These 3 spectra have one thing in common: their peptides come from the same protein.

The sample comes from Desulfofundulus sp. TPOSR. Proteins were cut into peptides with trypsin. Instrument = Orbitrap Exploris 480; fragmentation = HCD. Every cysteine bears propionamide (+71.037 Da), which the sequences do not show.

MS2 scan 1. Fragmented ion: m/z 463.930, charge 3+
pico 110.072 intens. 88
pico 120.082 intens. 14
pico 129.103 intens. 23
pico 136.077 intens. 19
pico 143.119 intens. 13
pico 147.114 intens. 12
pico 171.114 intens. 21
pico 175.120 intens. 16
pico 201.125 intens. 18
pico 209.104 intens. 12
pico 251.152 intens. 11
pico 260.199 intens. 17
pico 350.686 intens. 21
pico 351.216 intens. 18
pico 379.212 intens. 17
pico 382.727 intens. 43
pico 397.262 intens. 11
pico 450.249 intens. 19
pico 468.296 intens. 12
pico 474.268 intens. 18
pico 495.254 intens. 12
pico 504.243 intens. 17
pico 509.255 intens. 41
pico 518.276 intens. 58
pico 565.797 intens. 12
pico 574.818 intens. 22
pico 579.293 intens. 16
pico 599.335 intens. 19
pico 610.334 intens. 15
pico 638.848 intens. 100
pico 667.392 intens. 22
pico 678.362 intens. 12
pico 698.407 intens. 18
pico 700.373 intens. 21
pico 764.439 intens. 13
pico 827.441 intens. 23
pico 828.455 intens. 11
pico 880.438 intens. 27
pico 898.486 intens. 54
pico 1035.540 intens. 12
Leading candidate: LGALHAEVMAHIK 99%
Peak assignments: 147.11: y1 | 260.20: y2 | 397.26: y3 | 468.30: y4 | 599.34: y5 | 698.41: y6 | 827.44: y7 | 898.49: y8 | 1035.54: y9 | 518.28: y9++ | 574.82: y10++ | 610.33: y11++ | 638.85: y12++ | 171.11: b2 | 565.80: b11++ | 129.10: y1-H2O | 143.12: a2 | 209.10: internal-HA | 251.15: internal-LH | 379.21: internal-GALH | 110.07: imm. H

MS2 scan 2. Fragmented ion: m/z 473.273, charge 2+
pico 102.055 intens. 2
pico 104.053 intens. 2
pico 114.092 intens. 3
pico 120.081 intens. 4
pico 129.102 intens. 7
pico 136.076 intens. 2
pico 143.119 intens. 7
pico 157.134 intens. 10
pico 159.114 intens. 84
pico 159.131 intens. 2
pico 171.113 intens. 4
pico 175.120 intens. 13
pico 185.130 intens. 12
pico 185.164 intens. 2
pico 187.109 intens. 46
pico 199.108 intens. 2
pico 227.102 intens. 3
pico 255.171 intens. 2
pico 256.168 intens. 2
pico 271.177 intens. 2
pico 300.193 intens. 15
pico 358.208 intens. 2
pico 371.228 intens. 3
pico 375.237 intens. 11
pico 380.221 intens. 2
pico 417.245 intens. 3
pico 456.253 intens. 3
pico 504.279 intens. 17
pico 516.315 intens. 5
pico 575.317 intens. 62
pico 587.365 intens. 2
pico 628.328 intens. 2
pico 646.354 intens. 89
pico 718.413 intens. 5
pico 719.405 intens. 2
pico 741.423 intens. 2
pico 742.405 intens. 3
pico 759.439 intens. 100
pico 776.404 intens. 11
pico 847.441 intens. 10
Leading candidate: SVLAAESLR 99%
Peak assignments: 175.12: y1 | 375.24: y3 | 504.28: y4 | 575.32: y5 | 646.35: y6 | 759.44: y7 | 380.22: y7++ | 187.11: b2 | 300.19: b3 | 371.23: b4 | 271.18: y2-NH3 | 358.21: y3-NH3 | 741.42: y7-H2O | 742.41: y7-NH3 | 159.11: a2 | 157.13: internal-LA-CO | 185.13: internal-LA | 256.17: internal-LAA | 102.06: imm. E
Looks chimeric with: VAEMVLER, charge 2, m/z 473.76; its peaks: 171.11: b2 | 417.25: y3 | 516.32: y4 | 776.40: y6 | 847.44: y7

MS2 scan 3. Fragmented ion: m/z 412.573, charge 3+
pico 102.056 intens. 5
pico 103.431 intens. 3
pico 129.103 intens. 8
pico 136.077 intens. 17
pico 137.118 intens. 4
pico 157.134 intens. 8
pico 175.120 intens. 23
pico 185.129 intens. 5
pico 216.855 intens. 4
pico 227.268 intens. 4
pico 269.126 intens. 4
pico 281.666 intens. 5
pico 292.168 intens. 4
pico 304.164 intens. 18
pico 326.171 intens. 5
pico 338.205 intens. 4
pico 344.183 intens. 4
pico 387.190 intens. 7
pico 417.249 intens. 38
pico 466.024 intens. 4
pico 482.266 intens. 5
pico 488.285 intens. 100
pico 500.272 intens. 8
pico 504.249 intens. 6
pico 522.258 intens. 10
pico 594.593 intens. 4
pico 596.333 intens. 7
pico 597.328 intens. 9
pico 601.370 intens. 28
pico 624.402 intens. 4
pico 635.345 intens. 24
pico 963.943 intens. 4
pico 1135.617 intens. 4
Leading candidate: YKETLLALER 99%
Peak assignments: 175.12: y1 | 304.16: y2 | 417.25: y3 | 488.29: y4 | 601.37: y5 | 292.17: b2 | 522.26: b4 | 635.35: b5 | 504.25: b4-H2O | 157.13: internal-LA-CO | 185.13: internal-LA | 326.17: internal-ETL-H2O | 344.18: internal-ETL | 102.06: imm. E | 136.08: imm. Y

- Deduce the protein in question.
  DNA phosphorothioation-dependent restriction protein DptH (SAMN02745219_01086, A0A1M6E0T0, Desulfofundulus thermosubterraneus).

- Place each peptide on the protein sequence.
  SVLAAESLR (366-374), LGALHAEVMAHIK (946-958), YKETLLALER (1227-1236).

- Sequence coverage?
  Covered: 32 of 1336 residues = 2%.